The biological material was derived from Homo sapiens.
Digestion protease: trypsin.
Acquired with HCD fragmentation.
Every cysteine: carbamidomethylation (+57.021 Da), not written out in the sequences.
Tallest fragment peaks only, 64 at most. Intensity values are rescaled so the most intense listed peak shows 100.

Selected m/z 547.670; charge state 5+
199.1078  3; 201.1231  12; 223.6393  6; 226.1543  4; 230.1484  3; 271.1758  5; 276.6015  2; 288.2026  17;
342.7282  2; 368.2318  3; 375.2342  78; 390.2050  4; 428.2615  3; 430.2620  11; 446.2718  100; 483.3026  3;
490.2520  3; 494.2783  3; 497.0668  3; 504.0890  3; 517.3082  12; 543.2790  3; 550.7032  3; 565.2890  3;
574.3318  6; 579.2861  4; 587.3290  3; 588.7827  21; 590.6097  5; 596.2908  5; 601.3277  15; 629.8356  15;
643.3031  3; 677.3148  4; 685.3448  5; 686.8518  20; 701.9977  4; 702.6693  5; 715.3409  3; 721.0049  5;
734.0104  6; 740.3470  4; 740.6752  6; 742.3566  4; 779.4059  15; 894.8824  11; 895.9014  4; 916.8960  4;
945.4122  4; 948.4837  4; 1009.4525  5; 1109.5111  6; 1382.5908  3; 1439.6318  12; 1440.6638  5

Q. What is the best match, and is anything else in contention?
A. SLKTPDHPEGNEGNGPRPYGGGAASLR
Estimated confidence: near certain, 99%

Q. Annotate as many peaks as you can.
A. 446.2718 [y4], 375.2342 [y3], 588.7827 [b11++], 686.8518 [y14++], 288.2026 [y2], 601.3277 [y12++], 629.8356 [y13++], 779.4059 [b7], 517.3082 [y5], 201.1231 [b2], 430.2620 [b4], 574.3318 [y6], 223.6393 [y4++], 1109.5111 [b22++], 271.1758 [y2-NH3], 721.0049 [b21+++], 596.2908 [b17+++], 701.9977 [b20+++], 390.2050 [b7++], 948.4837 [y10], 428.2615 [y4-H2O], 230.1484 [internal KT], 199.1078 [internal TP]

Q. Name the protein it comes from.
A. Pyrin (MEFV, O15553), residues 117 to 143.

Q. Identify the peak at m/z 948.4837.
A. m/z: 948.4837 | Ion: y10 | Description: the last 10 residues (PYGGGAASLR), charge 1+